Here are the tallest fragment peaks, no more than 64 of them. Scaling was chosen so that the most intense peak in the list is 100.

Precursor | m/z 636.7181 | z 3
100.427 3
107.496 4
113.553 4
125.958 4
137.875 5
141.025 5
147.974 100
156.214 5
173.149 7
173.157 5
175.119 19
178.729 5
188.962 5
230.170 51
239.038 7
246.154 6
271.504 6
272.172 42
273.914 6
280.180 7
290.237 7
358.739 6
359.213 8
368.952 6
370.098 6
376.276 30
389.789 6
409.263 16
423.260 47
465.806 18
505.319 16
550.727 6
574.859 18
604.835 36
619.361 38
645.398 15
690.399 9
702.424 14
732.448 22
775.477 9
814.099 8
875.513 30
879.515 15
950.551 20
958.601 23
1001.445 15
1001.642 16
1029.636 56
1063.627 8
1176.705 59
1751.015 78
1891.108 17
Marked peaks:
230.17,whole tag
358.74,b2(2+)
359.21,b1
376.28,y1
423.26,b3(2+)
505.32,y2
619.36,y3
645.40,b7(2+)
702.42,b8(2+)
732.45,y4
775.48,y9(2+)
879.52,y5
950.55,y6
958.60,b4
1001.64,a5
1029.64,b5
1063.63,y7
1176.71,b6
Ranking: {"(+229.16)-EK(+229.16)EIAFLNEK(+229.16)": 0.99}
Mods: a TMT 6/10/11-plex tag on the N-terminus, a TMT 6/10/11-plex tag on K2 and a TMT 6/10/11-plex tag on K10
Molecular formula: C79[13C]12H149N16[15N]3O24
Calculated mass: 1907.1336 Da
Backbone bonds with an ion: 9 of 9
Protein match: IKBKB interacting protein (IKBIP, A0A8C0P1Z1)
Taxon: Canis lupus
Precursor neutral mass: 1907.132 Da
Order not shown by the fragments: none

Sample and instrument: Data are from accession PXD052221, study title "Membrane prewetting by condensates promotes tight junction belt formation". The sample analysed here came from Canis lupus familiaris. The sample: strain: MDCK-II. Protein cleavage by trypsin. Spectrometer: Orbitrap Fusion Lumos.